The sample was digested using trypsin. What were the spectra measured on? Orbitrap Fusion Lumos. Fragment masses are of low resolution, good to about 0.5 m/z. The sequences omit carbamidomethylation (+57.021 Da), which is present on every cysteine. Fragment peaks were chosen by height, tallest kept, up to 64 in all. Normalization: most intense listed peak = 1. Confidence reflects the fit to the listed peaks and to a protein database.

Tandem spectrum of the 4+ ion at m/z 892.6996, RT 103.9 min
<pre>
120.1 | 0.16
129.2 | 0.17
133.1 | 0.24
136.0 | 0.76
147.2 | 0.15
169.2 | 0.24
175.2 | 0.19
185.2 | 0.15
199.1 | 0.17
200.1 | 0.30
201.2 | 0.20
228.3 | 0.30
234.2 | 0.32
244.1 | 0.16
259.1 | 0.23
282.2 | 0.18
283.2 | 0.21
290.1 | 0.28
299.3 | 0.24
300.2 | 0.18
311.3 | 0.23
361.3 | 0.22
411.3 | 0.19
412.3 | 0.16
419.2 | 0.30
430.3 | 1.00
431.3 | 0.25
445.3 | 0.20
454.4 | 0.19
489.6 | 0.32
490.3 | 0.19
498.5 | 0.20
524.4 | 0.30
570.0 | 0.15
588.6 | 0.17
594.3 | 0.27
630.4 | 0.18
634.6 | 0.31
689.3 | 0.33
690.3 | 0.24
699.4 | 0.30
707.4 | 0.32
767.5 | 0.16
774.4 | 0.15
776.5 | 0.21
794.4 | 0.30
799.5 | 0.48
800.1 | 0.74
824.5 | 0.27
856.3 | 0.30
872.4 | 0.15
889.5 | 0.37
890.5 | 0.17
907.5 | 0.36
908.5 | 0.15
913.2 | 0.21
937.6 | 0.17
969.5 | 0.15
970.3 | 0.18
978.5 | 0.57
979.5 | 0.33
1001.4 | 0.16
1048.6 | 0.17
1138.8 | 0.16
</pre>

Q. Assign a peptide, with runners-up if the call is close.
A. AGASGYSISLACEEYALNLPAIESYIGHSIPVSK - 99%

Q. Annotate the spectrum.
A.
129.2 → b2
136.0 → Imm-Y
147.2 → y1
200.1 → b3
234.2 → y2
259.1 → a4
430.3 → y4
431.3 → y4+i
594.3 → b7
630.4 → y6
689.3 → b8-18
707.4 → b8
767.5 → y7
776.5 → b9-18
794.4 → b9
799.5 → y15^2
824.5 → y8
856.3 → y16^2
872.4 → b17^2
889.5 → b10-18
890.5 → b10-18+i
907.5 → b10
908.5 → b10+i
913.2 → y17^2
937.6 → y9
969.5 → y18^2
978.5 → b11
979.5 → b11+i